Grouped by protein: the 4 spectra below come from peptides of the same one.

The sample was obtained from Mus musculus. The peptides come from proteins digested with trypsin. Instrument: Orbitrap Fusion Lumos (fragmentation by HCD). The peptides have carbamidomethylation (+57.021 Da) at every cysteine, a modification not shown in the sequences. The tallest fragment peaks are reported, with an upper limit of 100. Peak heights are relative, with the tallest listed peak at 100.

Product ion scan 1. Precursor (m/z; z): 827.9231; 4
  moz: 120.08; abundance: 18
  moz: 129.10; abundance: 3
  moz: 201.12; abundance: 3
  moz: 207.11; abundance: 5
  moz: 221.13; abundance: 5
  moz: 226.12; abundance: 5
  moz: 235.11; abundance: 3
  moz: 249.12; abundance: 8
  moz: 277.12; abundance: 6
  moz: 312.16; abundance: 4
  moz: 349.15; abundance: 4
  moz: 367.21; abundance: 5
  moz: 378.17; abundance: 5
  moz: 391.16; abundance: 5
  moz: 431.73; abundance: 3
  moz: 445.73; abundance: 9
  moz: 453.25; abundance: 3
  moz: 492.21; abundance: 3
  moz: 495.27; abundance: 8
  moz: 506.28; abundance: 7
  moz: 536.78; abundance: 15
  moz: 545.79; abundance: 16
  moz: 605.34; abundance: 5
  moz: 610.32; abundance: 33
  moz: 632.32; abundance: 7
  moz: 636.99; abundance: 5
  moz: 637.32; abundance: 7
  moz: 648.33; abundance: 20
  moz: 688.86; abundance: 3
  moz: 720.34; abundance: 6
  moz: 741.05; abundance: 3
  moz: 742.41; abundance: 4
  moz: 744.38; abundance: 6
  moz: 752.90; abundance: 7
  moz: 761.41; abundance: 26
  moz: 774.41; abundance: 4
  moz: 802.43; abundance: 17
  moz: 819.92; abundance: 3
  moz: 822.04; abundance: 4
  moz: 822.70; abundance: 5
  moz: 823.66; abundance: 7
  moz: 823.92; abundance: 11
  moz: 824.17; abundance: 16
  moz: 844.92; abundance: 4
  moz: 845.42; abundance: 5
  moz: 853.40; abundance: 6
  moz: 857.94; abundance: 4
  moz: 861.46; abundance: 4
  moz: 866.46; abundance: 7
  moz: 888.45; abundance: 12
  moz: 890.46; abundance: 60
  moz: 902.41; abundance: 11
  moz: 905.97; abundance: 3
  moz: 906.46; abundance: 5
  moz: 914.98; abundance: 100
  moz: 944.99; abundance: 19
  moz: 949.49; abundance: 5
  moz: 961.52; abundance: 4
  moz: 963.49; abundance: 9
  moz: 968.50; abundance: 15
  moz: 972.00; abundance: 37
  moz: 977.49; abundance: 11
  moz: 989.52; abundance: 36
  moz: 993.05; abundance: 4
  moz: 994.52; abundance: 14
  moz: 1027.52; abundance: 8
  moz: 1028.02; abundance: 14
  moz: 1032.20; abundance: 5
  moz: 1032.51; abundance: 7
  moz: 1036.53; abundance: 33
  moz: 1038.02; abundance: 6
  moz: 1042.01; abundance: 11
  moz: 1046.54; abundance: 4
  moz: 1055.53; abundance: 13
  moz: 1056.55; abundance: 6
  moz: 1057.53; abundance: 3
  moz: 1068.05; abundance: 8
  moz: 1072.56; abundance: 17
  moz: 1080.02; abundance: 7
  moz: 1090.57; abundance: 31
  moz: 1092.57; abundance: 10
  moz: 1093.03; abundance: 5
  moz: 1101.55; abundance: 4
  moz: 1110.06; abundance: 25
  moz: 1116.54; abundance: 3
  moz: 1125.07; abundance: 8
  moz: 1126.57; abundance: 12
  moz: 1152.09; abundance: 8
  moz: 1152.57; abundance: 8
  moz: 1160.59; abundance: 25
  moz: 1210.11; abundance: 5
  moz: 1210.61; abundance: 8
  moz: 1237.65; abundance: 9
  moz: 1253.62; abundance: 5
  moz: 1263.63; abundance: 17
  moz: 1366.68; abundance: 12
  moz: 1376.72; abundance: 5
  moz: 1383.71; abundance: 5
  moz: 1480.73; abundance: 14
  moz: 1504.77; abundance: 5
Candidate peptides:
1) ARFSWIEVTFENPQVQIHASPEHVVMTR (very strong)
Annotated peaks: 120.08 imm(F) | 201.12 VT internal | 207.11 FS-CO internal | 221.13 TF-CO internal | 226.12 PQ internal | 235.11 FS internal | 249.12 TF internal | 277.12 FE internal | 378.17 TFE internal | 391.16 FEN internal | 445.73 b7(2+) | 453.25 PQVQ internal | 492.21 TFEN internal | 495.27 b8(2+) | 506.28 y4 | 536.78 b9-H2O(2+) | 545.79 b9(2+) | 605.34 y5 | 610.32 y16(3+) | 632.32 y11(2+) | 648.33 b5 | 688.86 y12(2+) | 742.41 y6 | 744.38 b6-NH3 | 752.90 y13(2+) | 761.41 b6 | 802.43 y14(2+) | 823.66 precursor-NH3(4+) | 823.92 precursor-NH3(4+) isotope | 824.17 precursor-NH3(4+) 2nd isotope | 857.94 y15-NH3(2+) | 866.46 y15(2+) | 890.46 b7 | 905.97 y16-H2O(2+) | 906.46 y16-NH3(2+) | 914.98 y16(2+) | 961.52 a8 | 963.49 y17-NH3(2+) | 968.50 y8 | 972.00 y17(2+) | 989.52 b8 | 1027.52 y18-H2O(2+) | 1028.02 y18-NH3(2+) | 1036.53 y18(2+) | 1055.53 y9 | 1072.56 b9-H2O | 1090.57 b9 | 1101.55 y19-NH3(2+) | 1110.06 y19(2+) | 1126.57 y10 | 1160.59 y20(2+) | 1210.11 y21(2+) | 1210.61 b21-H2O(2+) | 1237.65 b10 | 1263.63 y11 | 1366.68 b11 | 1376.72 y12 | 1480.73 b12 | 1504.77 y13

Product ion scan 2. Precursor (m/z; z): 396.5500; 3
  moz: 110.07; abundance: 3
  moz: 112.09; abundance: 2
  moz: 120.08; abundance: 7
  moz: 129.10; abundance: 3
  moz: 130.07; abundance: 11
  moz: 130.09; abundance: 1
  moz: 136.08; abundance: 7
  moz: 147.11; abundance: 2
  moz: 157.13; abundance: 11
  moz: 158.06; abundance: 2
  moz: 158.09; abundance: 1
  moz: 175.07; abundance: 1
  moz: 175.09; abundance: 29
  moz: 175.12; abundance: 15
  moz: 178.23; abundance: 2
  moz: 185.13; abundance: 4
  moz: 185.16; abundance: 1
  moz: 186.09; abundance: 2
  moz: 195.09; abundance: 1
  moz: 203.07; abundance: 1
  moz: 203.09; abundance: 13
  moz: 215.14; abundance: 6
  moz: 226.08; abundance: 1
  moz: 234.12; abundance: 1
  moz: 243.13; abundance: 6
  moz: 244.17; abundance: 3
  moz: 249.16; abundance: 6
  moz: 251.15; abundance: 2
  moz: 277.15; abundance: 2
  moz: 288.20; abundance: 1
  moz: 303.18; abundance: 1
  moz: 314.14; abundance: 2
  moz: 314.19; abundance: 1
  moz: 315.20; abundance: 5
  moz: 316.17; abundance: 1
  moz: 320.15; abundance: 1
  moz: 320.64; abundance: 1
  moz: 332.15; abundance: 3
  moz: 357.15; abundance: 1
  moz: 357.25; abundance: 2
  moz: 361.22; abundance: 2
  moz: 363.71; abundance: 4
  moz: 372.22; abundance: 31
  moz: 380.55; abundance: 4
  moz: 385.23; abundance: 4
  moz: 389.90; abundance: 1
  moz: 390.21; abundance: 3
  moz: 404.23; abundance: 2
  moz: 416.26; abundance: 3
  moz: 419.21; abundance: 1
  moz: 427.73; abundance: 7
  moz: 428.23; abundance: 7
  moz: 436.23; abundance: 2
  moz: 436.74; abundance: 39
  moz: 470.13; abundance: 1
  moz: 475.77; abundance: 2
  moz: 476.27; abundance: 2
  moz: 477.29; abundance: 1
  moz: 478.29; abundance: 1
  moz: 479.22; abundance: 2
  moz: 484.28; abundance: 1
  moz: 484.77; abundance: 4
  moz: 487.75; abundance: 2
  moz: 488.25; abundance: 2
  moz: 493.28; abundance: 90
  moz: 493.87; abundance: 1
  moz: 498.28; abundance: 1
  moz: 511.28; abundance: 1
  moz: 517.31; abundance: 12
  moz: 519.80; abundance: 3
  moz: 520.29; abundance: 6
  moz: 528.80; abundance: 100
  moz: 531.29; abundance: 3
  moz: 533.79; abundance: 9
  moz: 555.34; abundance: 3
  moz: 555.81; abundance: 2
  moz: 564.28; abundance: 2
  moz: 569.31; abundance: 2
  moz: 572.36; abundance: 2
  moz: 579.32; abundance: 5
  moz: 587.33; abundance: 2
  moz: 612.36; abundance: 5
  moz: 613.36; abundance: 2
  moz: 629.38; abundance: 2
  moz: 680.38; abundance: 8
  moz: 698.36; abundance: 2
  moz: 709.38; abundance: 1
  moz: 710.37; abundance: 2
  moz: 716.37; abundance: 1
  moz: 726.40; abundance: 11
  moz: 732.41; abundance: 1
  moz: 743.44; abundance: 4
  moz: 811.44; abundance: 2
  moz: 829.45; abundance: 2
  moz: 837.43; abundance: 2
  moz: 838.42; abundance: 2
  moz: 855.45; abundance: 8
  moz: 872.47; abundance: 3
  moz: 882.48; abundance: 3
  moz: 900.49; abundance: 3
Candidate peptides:
1) MALENGGLARR (very strong)
Annotated peaks: 112.09 imm(R-NH3) | 157.13 AL-CO internal | 158.09 y1-NH3 | 175.09 a2 | 175.12 y1 | 185.13 AL internal | 203.09 b2 | 215.14 LE-CO internal | 243.13 LE internal | 314.19 y2-NH3 | 315.20 y6(2+) | 316.17 b3 | 363.71 y7-NH3(2+) | 372.22 y7(2+) | 385.23 y3-NH3 | 427.73 y8-H2O(2+) | 428.23 y8-NH3(2+) | 436.74 y8(2+) | 484.28 y9-H2O(2+) | 484.77 y9-NH3(2+) | 493.28 y9(2+) | 519.80 y10-H2O(2+) | 520.29 y10-NH3(2+) | 528.80 y10(2+) | 555.34 y5-NH3 | 572.36 y5 | 612.36 y6-NH3 | 629.38 y6 | 726.40 y7-NH3 | 743.44 y7 | 855.45 y8-NH3 | 872.47 y8

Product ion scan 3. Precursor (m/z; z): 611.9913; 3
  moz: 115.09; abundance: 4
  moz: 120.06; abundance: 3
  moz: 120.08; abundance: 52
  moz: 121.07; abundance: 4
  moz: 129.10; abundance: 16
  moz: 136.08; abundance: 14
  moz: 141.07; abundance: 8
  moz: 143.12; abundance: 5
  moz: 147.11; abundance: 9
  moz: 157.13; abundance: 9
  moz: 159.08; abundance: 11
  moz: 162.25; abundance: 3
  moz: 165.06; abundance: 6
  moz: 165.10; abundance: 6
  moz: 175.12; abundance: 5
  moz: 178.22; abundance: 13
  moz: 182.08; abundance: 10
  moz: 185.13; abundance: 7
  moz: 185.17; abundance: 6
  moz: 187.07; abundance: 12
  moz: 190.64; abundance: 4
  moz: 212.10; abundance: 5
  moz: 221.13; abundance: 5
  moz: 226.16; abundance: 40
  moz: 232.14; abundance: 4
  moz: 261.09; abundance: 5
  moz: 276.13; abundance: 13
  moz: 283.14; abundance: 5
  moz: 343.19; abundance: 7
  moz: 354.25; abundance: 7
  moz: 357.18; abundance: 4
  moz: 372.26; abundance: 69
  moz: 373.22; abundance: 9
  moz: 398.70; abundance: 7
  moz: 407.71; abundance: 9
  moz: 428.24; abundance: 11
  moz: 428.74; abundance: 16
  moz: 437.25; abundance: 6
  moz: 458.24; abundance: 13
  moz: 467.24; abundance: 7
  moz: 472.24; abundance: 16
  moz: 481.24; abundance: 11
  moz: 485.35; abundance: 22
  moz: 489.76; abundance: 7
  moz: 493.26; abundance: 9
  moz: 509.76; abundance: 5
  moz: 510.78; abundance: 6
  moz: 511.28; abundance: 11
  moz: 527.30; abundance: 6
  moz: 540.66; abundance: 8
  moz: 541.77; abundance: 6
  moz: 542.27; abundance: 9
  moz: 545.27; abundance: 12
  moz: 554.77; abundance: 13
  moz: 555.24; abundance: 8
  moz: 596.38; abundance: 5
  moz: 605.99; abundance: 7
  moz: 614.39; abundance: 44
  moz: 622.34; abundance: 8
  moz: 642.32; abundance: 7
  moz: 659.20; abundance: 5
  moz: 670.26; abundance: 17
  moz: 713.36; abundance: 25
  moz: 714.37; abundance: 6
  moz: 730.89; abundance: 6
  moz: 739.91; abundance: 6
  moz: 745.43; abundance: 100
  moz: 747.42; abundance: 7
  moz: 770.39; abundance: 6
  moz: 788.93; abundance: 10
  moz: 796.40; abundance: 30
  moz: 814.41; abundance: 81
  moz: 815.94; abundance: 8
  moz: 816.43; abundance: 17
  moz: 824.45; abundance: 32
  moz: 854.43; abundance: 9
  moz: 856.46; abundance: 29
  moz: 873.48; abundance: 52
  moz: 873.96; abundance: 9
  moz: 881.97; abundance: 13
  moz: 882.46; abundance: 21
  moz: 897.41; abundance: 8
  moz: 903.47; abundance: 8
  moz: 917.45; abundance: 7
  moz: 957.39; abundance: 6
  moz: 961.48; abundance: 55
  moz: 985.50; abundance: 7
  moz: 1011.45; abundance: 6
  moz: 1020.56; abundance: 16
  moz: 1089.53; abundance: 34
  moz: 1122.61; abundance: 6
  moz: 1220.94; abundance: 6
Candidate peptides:
1) ADAVREATFQMELPKK (very strong)
Annotated peaks: 120.08 imm(F) | 129.10 y1-H2O | 147.11 y1 | 159.08 a2 | 187.07 b2 | 226.16 PK internal | 261.09 ME internal | 276.13 FQ internal | 354.25 y3-H2O | 357.18 b4 | 372.26 y3 | 373.22 y6(2+) | 398.70 b8-H2O(2+) | 407.71 b8(2+) | 428.24 y7-H2O(2+) | 428.74 y7-NH3(2+) | 437.25 y7(2+) | 458.24 REAT internal | 472.24 b9-H2O(2+) | 481.24 b9(2+) | 485.35 y4 | 510.78 y8(2+) | 545.27 b10(2+) | 596.38 y5-H2O | 605.99 precursor-H2O(3+) | 614.39 y5 | 642.32 b6 | 713.36 b7 | 730.89 y12-NH3(2+) | 745.43 y6 | 788.93 y13(2+) | 796.40 b8-H2O | 814.41 b8 | 815.94 y14-NH3(2+) | 824.45 y14(2+) | 856.46 y7-NH3 | 873.48 y7 | 881.97 y15(2+) | 961.48 b9 | 1020.56 y8 | 1089.53 b10

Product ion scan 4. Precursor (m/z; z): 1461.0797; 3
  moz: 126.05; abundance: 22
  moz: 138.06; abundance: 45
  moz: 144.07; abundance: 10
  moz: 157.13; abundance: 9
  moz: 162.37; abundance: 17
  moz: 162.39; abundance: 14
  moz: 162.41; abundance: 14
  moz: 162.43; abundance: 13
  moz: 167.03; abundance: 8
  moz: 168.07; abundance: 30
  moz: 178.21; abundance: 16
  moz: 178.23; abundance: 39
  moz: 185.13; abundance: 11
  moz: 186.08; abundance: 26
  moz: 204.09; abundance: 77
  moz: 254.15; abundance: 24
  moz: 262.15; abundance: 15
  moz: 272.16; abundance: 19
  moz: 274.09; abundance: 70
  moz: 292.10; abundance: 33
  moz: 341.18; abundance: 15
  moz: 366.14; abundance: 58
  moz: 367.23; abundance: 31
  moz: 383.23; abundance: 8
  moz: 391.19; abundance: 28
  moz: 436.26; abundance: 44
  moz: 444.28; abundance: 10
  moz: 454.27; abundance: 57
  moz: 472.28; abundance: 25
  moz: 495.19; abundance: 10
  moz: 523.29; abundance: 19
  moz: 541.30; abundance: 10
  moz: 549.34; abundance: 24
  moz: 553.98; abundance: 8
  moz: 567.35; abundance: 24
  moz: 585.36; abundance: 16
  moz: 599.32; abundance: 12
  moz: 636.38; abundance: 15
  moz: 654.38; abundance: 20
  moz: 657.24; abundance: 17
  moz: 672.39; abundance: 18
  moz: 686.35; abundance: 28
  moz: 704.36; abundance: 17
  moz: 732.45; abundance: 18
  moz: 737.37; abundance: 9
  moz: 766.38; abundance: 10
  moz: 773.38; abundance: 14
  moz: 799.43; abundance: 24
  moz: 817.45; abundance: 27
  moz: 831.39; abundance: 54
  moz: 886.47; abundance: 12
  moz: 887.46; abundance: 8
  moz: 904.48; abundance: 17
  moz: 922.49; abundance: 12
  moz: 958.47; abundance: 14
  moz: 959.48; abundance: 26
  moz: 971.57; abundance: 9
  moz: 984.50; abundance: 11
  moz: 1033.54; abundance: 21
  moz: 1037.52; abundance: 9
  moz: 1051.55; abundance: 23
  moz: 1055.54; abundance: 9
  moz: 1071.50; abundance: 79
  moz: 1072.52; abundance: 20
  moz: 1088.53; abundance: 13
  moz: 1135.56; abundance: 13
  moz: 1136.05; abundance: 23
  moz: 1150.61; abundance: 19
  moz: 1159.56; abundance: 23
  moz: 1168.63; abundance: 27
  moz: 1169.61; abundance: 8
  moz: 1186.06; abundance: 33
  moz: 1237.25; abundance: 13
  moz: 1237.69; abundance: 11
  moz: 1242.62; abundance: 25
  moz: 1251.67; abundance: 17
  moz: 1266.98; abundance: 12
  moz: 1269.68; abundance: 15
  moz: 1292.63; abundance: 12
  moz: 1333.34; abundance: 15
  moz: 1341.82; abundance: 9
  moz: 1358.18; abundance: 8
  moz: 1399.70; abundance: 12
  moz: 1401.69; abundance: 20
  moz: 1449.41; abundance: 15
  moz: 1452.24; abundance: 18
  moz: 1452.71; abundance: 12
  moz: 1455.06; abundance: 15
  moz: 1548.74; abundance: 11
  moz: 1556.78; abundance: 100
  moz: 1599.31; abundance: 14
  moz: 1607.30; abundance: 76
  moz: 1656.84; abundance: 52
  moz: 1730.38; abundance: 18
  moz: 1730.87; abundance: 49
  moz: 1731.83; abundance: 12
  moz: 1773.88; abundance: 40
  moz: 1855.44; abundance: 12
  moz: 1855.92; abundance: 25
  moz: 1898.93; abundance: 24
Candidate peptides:
1) ALSLSLSYSFVTPLTSMVITKPEGQEQSQVAEKPVEDESR (very strong)
Annotated peaks: 157.13 a2 | 185.13 b2 | 254.15 b3-H2O | 262.15 y2 | 272.16 b3 | 367.23 b4-H2O | 391.19 y3 | 444.28 a5 | 454.27 b5-H2O | 472.28 b5 | 567.35 b6-H2O | 585.36 b6 | 654.38 b7-H2O | 672.39 b7 | 737.37 y13(2+) | 817.45 b8-H2O | 831.39 y7 | 904.48 b9-H2O | 922.49 b9 | 958.47 y17(2+) | 959.48 y8 | 1051.55 b10-H2O | 1071.50 y19(2+) | 1088.53 y9 | 1135.56 y20(2+) | 1150.61 b11-H2O | 1159.56 y10 | 1168.63 b11 | 1186.06 y21(2+) | 1242.62 y22(2+) | 1251.67 b12-H2O | 1269.68 b12 | 1399.70 y38(3+) | 1455.06 precursor-H2O(3+) | 1556.78 y28(2+) | 1607.30 y29(2+) | 1656.84 y30(2+) | 1730.38 y31(2+) | 1730.87 y31(2+) isotope | 1773.88 y32(2+) | 1855.44 y33(2+) | 1898.93 y34(2+)

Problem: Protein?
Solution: Inter-alpha-trypsin inhibitor heavy chain H4 (ITIH4, Q3T052, Bos taurus).

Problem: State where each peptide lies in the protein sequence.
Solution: ADAVREATFQMELPKK (62-77), MALENGGLARR (430-440), ALSLSLSYSFVTPLTSMVITKPEGQEQSQVAEKPVEDESR (576-615), ARFSWIEVTFENPQVQIHASPEHVVMTR (764-791).

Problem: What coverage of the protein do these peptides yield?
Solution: 10% (95 of 916 residues).